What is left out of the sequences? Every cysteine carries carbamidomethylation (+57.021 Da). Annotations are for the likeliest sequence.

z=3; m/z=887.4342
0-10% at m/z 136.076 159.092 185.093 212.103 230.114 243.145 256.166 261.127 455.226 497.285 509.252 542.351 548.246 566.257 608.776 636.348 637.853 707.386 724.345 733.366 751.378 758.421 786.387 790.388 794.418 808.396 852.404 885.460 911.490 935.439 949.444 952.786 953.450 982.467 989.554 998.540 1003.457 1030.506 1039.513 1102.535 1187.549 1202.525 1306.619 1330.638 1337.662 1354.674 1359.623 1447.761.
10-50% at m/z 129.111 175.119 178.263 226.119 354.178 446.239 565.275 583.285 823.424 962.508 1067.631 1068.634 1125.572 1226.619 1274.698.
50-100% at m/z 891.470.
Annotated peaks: 175.119 [y1 +R] | 636.348 [y6] | 707.386 [y7 +A] | 794.418 [y8 +S] | 891.470 [y9 +P] | 446.239 [y9++] | 962.508 [y10 +A] | 1125.572 [y11 +Y] | 1226.619 [y12 +T] | 1354.674 [y13 +Q] | 1039.513 [y20++] | 230.114 [b2 +QT] | 455.226 [b4 +PQ] | 583.285 [b5 +Q] | 751.378 [b7 +PA] | 808.396 [b8 +G] | 1306.619 [b12] | 1337.662 [y13-NH3] | 982.467 [y19-NH3++] | 1030.506 [y20-H2O++] | 212.103 [b2-H2O] | 565.275 [b5-H2O] | 566.257 [b5-NH3] | 733.366 [b7-H2O] | 790.388 [b8-H2O] | 185.093 [internal-PS] | 226.119 [internal-PQ] | 354.178 [internal-PQQ] | 509.252 [internal-PAGPW] | 136.076 [Imm-Y] | 159.092 [Imm-W]
Proposed peptides:
* QTPQQPAGPWSQQTYAPSAGGSFLR [high]
Modifications: none
Chemical formula: C118H174N34O37
Calculated monoisotopic mass: 2659.2779 Da
Mass error: +1.1 ppm
Backbone bonds with an ion: 14 of 24
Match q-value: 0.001

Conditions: The biological source of the sample is Rhizobium etli CFN 42. Experimental condition: strain: CFN42; material: free-living cells; setting: free-living culture; time: 6 h growth; medium: minimal medium with ammonium chloride and succinate. Peptides were generated by digestion with trypsin. Acquisition details: instrument LTQ, fragmentation HCD.